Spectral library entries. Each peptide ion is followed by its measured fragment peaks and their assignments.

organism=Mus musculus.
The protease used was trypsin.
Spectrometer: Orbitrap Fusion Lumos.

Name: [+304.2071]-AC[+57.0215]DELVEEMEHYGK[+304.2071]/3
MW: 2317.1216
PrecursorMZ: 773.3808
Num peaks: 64
110.068 36
110.071 533 immonium H
120.080 144
136.075 95 immonium Y
159.091 57
167.081 43
175.118 71
181.587 84
187.144 36
211.143 37
212.103 37
215.138 70
217.081 35 internal-DE-CO
221.102 57
229.117 88 internal-VE
230.170 260
232.177 57
235.118 47
241.081 44 internal-EE-H2O
245.076 59 internal-DE
249.097 71 internal-EH-H2O
259.092 75 internal-EE
267.108 83 internal-EH
273.134 65 internal-HY-CO
301.129 89 internal-HY
305.214 231 tag ion
323.224 155
348.255 63 a1
358.160 59 internal-DEL
376.250 156 b1
388.288 107
390.304 35
405.107 90 internal-C[+57.0215]DE
406.262 84
418.297 70
437.253 36
451.319 442 y1
496.754 37
497.256 58
508.340 643 y2
532.341 50
536.283 54 b2
548.372 235
651.308 288 b3
653.392 37 y3-H2O
654.347 39
671.403 615 y3
691.395 45
780.350 864 b4
785.378 35
793.445 42
808.461 157 y4
865.438 104 a5
893.433 999 b5
905.523 42
937.503 97 y5
992.503 326 b6
1083.517 49
1121.541 149 b7
1147.523 52
1250.587 195 b8
1510.642 45
1511.673 124
1774.579 36
Assignment confidence: 0.99

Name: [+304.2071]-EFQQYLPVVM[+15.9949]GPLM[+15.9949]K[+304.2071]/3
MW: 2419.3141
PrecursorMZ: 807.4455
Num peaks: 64
110.071 133
120.080 282 immonium F
136.075 557 immonium Y
155.081 101 internal-GP
159.091 78
166.086 72
167.081 63
169.133 267 internal-PV-CO
175.118 188
183.149 221 internal-LP-CO
197.128 247 internal-PV
211.143 147 internal-LP
213.086 65
226.118 56
230.169 313
268.164 69 internal-GPL
296.196 58 internal-PVV
299.679 101 y2^2
305.214 468 tag ion
310.211 54 internal-LPV
323.224 203
355.195 184
358.698 77
388.287 200
390.302 91
404.748 109 y4^2
406.261 65 a1
418.297 165
419.223 106
434.256 411 b1
440.282 121
451.319 999 y1
468.276 238
500.757 108
504.302 61
518.325 55
534.356 262 y2-CH4SO
548.371 233
564.403 148
565.361 82
581.324 315 b2
598.353 257 y2
604.358 71
619.336 220
647.440 76 y3-CH4SO
709.382 432 b3
726.409 63
744.492 194 y4-CH4SO
797.457 59
801.513 226 y5-CH4SO
809.446 154 a4
836.437 66
837.440 952 b4
865.512 140 y5
878.451 97
884.550 130
941.433 55
948.547 107 y6-CH4SO
972.509 222 a5
983.618 60
1000.504 588 b5
1085.590 58 a6
1113.588 354 b6
2128.152 74
Assignment confidence: 0.99

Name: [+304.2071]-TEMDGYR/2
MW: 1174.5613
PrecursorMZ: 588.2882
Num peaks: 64
110.071 67
112.087 52 immonium R-NH3
113.071 29
115.086 55
116.070 69
120.080 53
136.075 271 immonium Y
148.827 28
148.837 30
148.847 55
148.857 90
148.877 114
148.888 72
151.124 78
158.092 208 y1-NH3
159.075 82
175.118 569 y1
186.086 28
193.097 167 internal-GY-CO
206.092 45
212.102 28
219.149 48
221.091 48 internal-GY
228.097 34
230.170 151
232.176 34
233.094 30
238.082 30
258.156 68
270.107 57
305.214 171 tag ion
321.155 58 y2-NH3
323.224 56
338.182 40 y2
360.166 120
362.235 66
367.124 30
378.176 75 y3-NH3
388.286 41
392.263 299
395.203 999 y3
406.261 52 b1
415.127 32
439.164 32
451.319 102
475.193 45
493.204 71 y4-NH3
510.227 34 y4
521.288 162
535.304 95 b2
570.348 32
580.361 50
604.326 37
622.336 111
641.270 86 y5
666.344 48 b3
781.370 74 b4
838.391 61 b5
928.382 28
998.406 48
1001.420 127
1003.425 72
1015.430 137
1019.443 563
Assignment confidence: 0.99

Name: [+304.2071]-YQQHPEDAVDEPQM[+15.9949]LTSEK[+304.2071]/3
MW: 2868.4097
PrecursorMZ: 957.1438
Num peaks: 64
110.071 199 immonium H
115.086 44
138.055 45
148.841 35
148.848 62
148.856 85
148.873 144
148.882 85
148.890 58
148.898 36
198.123 51 internal-PQ-CO
199.107 66 internal-PE-CO
226.118 217 internal-PQ
227.102 96 internal-PE
230.170 154
232.176 38
235.118 45 internal-HP
261.126 35 internal-M[+15.9949]L
305.214 167 tag ion
309.155 66
337.150 68
342.129 324 internal-PED
373.153 183 internal-PQM[+15.9949]
388.287 54
413.166 210 internal-PEDA
440.283 52 a1
451.319 430 y1
468.277 289 b1
484.238 93
512.235 45 internal-PEDAV
562.351 37 y2-H2O
568.341 41 a2
580.362 228 y2
596.335 322 b2
613.362 112
627.261 127 internal-PEDAVD
667.394 488 y3
696.399 156 a3
705.332 53
724.394 834 b3
756.302 40
768.441 583 y4
817.462 91
833.457 589 a4
861.452 999 b4
863.514 35 y5-H2O
881.525 250 y5
921.934 49
964.561 168 y6-CH4SO
1028.558 53 y6
1059.553 50 a6
1075.593 45
1087.548 90 b6
1185.552 72 b7-NH3
1189.673 221 y8-CH4SO
1202.574 868 b7
1245.615 70 a8
1253.669 70 y8
1273.611 392 b8
1331.586 54
1372.680 234 b9
1433.734 41 y10-CH4SO
1487.706 541 b10
1616.748 325 b11
Assignment confidence: 0.99

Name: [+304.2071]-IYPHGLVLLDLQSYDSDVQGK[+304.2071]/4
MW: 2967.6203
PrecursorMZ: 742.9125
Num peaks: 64
110.071 39 immonium H
120.081 38
136.075 200 immonium Y
159.091 26
175.119 24
187.107 26
198.087 24
201.123 30 internal-LD-CO
223.107 77 internal-SY-CO
226.163 22 y1^2
229.118 29 internal-LD
230.170 83
251.102 46 internal-SY
254.674 21 y2^2
270.181 21 internal-GLV
279.097 45 internal-YD
284.103 22
300.082 27 internal-DSD-H2O
305.214 109 tag ion
318.093 28 internal-DSD
323.224 56
342.202 30 internal-LLD
359.026 29
366.129 33 internal-SYD
388.287 56
390.303 37 a1
418.298 134 b1
451.319 235 y1
508.341 440 y2
517.366 21
562.351 23
580.361 51
581.361 197 b2
618.388 94 y3-H2O
619.372 137 y3-NH3
636.399 236 y3
677.357 33
731.497 28
735.467 45 y4
787.477 64 a4
805.415 39
815.472 221 b4
817.556 22
872.494 532 b5
876.450 24
886.498 24
957.582 165 a6
985.577 559 b6
1005.493 56
1056.651 133 a7
1084.646 729 b7
1169.735 35 a8
1197.729 410 b8
1310.813 109 b9
1341.804 22
1425.840 999 b10
1538.924 105 b11
1555.951 34
1581.937 45
1666.982 64 b12
1736.002 68 b13-H2O
2070.288 79
2083.158 24
2227.405 50
Assignment confidence: 0.99